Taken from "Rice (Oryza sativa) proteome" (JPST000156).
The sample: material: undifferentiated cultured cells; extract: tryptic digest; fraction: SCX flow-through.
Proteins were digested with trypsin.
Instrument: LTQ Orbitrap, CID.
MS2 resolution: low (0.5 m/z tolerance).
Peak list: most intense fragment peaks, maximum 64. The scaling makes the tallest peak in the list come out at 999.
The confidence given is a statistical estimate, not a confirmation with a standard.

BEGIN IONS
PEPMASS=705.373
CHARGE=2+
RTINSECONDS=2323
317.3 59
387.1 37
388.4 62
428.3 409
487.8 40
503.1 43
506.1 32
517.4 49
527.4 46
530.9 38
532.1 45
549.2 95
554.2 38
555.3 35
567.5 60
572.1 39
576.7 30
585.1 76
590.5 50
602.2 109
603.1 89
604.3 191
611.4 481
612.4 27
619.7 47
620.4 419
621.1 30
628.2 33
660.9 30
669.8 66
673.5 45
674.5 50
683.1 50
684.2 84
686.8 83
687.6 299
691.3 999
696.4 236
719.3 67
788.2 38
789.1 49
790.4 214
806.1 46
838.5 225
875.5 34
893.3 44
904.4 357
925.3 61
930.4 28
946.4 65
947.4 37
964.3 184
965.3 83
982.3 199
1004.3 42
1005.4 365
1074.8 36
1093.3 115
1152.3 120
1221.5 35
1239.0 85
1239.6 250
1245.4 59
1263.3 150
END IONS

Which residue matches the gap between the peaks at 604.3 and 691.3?
That is a gap of 87.0, so it matches serine (S) (residue mass 87.0).

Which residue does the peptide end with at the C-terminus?
Lysine (K).

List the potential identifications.
AVSFTNVSSEAGLK - 0.90

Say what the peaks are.
- y3, 317.3
- b4-18, 387.1
- y4, 388.4
- b5, 506.1
- y11(2+), 576.7
- b6-18, 602.2
- y6, 604.3
- y12-18(2+), 611.4
- b6 or y12(2+), 620.4
- y13(2+), 669.8
- y7, 691.3
- precursor-18(2+), 696.4
- b7, 719.3
- y8, 790.4
- b9, 893.3
- y9, 904.4
- b10-18, 1004.3
- y10, 1005.4
- b11, 1093.3
- y11, 1152.3
- y12-18, 1221.5
- y12, 1239.6
- b13, 1263.3

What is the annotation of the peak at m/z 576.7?
The peak at m/z 576.7 is y11(2+): the last 11 residues (FTNVSSEAGLK), charge 2+.

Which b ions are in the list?
b5, b7, b9, b11 and b13.

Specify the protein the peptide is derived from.
Elongation factor 1-delta 1 (Os07g0614500, Q40680), residues 2 to 15; the same sequence is also encoded elsewhere (other genes: 1).